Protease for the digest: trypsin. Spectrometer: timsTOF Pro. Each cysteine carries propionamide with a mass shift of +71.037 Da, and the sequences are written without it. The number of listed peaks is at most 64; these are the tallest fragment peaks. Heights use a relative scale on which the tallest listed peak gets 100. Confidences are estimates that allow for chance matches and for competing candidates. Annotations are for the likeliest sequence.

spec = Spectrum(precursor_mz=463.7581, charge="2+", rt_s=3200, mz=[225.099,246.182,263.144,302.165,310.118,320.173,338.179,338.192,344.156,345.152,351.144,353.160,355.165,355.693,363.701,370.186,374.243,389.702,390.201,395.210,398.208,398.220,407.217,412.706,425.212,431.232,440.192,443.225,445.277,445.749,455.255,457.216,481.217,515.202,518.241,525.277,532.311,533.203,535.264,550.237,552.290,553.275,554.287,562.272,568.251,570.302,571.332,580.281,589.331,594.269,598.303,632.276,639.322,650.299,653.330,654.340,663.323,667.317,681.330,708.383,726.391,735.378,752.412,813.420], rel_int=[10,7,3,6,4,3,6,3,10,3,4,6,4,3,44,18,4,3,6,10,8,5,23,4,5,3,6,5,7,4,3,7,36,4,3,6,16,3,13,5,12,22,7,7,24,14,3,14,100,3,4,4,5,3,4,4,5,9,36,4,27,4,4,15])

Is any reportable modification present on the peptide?
None to report.

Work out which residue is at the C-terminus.
K, that is, lysine.

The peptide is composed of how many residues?
9 amino acid residues.

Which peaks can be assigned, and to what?
internal-SH 225.099
y2 246.182
b3-H2O 320.173
b3 338.179
internal-GSAQ 344.156
internal-HGSA 353.160
y7++ 363.701
y3 374.243
b4 395.210
y8-H2O++ 398.208
y8++ 407.217
y4 445.277
a6 525.277
y5 532.311
b6-H2O 535.264
b6 553.275
y6 589.331
b7-H2O 663.323
b7 681.330
y7-H2O 708.383
y7 726.391
y8 813.420

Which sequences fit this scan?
{"LSHGSAQVK": 0.99}

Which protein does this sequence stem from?
Hemoglobin subunit alpha (HBA1, P69905), residues 49 to 57 (not unique: other genes encoding it, 1).